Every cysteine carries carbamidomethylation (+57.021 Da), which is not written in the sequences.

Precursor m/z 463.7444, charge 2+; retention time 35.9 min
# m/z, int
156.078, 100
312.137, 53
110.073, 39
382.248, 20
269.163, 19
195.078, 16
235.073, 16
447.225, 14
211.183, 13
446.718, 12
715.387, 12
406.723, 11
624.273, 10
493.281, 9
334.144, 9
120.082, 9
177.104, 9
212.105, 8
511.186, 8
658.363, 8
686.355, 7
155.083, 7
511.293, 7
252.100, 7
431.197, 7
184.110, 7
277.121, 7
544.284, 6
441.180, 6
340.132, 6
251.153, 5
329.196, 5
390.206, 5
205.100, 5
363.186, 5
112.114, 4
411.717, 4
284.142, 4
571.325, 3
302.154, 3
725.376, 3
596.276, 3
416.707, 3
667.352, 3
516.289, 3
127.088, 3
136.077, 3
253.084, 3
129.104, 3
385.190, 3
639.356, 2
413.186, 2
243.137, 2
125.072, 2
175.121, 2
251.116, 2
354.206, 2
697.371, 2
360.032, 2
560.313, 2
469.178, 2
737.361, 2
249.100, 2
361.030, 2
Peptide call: NPGFEIIH [99%]
Chemical formula: C43H63N11O12 | Mass error: +9.1 ppm | Species: Homo sapiens | Precursor neutral mass: 925.474 Da | Stretches of unproven order: none
Fragment ions: 110.073: imm. H, 120.082: imm. F, 127.088: int. PG-28, 155.083: int. PG, 156.078: y1, 177.104: int. GF-28, 184.110: a2, 195.078: b2-17, 205.100: int. GF, 212.105: b2, 243.137: int. EI, 251.116: b3-18, 251.153: y2-18, 252.100: b3-17, 269.163: y2, 277.121: int. FE, 302.154: int. PGF, 334.144: int. GFE, 382.248: y3, 390.206: int. FEI, 406.723: y7^2+, 431.197: int. PGFE, 447.225: int. GFEI, 493.281: y4-18, 511.293: y4, 544.284: int. PGFEI, 658.363: y5, 697.371: y6-18, 715.387: y6

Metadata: Species: Homo sapiens. Fragmentation: HCD.